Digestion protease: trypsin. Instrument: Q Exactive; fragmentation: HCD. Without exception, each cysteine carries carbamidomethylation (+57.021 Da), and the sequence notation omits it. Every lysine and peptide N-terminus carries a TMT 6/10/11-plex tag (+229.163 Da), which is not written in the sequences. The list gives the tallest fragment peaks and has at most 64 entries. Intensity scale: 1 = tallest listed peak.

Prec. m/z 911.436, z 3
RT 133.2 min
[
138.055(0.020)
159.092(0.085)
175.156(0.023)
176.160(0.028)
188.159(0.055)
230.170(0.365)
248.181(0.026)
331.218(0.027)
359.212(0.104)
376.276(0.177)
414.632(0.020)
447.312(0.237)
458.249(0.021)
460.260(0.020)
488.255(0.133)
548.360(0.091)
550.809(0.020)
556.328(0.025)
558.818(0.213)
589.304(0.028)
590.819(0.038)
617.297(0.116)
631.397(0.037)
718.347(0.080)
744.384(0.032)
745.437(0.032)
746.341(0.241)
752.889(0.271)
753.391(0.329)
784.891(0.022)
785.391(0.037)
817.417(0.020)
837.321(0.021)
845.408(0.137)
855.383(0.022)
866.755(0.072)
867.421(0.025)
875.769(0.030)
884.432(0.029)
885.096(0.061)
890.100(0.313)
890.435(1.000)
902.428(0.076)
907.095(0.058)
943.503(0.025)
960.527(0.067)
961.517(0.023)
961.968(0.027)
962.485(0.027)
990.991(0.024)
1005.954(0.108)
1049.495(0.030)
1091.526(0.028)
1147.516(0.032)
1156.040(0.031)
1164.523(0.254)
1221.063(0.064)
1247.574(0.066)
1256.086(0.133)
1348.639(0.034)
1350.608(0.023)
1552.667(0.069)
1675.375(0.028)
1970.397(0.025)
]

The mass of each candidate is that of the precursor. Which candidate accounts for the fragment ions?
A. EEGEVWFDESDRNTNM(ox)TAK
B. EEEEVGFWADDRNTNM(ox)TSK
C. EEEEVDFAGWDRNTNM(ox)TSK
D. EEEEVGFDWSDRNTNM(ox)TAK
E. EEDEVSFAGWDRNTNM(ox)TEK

Answer D: EEEEVGFDWSDRNTNM(ox)TAK.

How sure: 0.99
Fragment ions:
  159.09 immonium W
  230.17 intact tag
  331.22 a_1
  359.21 b_1
  376.28 y_1
  447.31 y_2
  460.26 a_2
  488.26 b_2
  548.36 y_3
  558.82 y_8-CH4SO^2
  589.30 a_3
  590.82 y_8^2
  617.30 b_3
  631.40 y_4-CH4SO
  718.35 a_4
  745.44 y_5-CH4SO
  746.34 b_4
  752.89 y_11-CH4SO^2
  753.39 y_11-CH4SO^2 13C
  784.89 y_11^2
  785.39 y_11^2 13C
  817.42 a_5
  845.41 b_5
  890.10 prec-CH4SO^3
  902.43 b_6
  960.53 y_7-CH4SO
  1049.50 b_7
  1164.52 b_8
  1350.61 b_9
  1552.67 b_11